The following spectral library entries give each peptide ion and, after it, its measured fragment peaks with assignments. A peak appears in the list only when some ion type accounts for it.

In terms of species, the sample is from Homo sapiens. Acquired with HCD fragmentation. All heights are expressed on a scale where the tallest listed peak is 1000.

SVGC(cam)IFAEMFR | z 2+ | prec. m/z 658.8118
* 187.108|149 <b_2>
* 218.059|179 <int GC(cam)>
* 244.129|58 <b_3>
* 322.187|51 <y_2>
* 331.142|58 <int GC(cam)I>
* 404.161|66 <b_4>
* 453.227|107 <y_3>
* 582.269|134 <y_4>
* 653.307|294 <y_5>
* 800.375|1000 <y_6>
* 913.458|465 <y_7>
* 1073.490|112 <y_8>
* 1130.510|910 <y_9>
Match confidence: 0.99